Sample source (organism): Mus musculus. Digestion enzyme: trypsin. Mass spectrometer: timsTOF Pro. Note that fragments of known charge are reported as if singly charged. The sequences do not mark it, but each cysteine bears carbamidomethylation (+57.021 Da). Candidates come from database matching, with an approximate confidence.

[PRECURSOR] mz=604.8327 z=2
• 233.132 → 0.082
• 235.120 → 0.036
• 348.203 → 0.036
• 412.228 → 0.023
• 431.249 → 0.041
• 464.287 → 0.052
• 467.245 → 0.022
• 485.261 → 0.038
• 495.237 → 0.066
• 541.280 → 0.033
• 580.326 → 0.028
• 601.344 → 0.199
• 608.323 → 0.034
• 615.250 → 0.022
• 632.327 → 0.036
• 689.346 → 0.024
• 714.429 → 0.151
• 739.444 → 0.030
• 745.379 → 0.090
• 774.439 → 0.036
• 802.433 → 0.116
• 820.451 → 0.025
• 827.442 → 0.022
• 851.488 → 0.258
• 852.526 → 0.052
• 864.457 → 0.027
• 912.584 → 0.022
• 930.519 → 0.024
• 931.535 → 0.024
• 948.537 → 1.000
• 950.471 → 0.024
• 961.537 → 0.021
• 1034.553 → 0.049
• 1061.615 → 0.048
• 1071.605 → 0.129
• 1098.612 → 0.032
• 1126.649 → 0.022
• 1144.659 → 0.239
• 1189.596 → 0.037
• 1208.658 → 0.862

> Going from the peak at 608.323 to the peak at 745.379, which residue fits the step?
The observed gap, 137.056, agrees with the residue mass of histidine (H), 137.059.

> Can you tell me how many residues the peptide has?
It contains 10 residues.

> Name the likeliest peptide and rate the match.
M[Oxidation]LPHLHFGLK (prob. 99%)

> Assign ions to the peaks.
464.287 -> y4 | 601.344 -> y5 | 714.429 -> y6 | 851.488 -> y7 | 948.537 -> y8 | 1061.615 -> y9 | 495.237 -> b4 | 608.323 -> b5 | 745.379 -> b6 | 233.132 -> a2 | 467.245 -> a4 | 580.326 -> a5 | 1208.658 -> parent | 235.120 -> int(PH) | 348.203 -> int(LPH) | 485.261 -> int(PHLH) | 632.327 -> int(PHLHF) | 689.346 -> int(PHLHFG)

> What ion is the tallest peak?
The ion y8 accounts for m/z 948.537: the last 8 residues (PHLHFGLK), charge 1+.